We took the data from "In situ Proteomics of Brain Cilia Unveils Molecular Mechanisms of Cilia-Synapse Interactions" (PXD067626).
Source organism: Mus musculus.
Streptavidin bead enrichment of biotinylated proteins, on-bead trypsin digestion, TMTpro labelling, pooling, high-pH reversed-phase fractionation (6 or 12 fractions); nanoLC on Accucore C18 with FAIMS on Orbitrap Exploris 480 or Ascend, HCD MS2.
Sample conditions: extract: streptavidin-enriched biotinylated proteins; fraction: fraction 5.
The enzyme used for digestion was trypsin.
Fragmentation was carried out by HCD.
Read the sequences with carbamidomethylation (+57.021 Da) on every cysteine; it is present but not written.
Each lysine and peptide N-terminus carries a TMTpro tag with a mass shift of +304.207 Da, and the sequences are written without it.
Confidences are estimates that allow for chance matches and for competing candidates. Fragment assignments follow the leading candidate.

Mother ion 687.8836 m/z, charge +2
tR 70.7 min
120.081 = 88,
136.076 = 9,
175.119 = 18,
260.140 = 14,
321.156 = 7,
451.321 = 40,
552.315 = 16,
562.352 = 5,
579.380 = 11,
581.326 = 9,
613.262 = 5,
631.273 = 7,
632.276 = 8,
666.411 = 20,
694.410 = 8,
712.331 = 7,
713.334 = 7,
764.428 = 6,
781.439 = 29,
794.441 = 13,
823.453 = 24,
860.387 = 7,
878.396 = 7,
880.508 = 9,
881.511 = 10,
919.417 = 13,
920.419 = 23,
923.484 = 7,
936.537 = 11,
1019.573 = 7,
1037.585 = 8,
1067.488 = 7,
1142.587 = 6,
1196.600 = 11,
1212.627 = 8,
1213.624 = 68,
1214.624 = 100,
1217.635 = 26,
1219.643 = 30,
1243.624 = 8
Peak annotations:
Imm-F: 120.081
Imm-Y: 136.076
y1: 175.119
y2-NH3: 321.156
y4: 552.315
b2: 581.326
a3: 666.411
b3: 694.410
y6: 794.441
b4: 823.453
y7: 923.484
b5: 936.537
b6-H2O: 1019.573
b6: 1037.585
Suggested sequence: FELELTYR [confident]
Molecular formula: C58[13C]7H100N12[15N]2O18
Theoretical neutral mass: 1373.7516 Da
Mass error: +0.8 ppm
Share of listed intensity explained: 34%
Cleavages seen: 7 of 7
Protein's organism: Mus musculus
Neutral mass: 1373.753 Da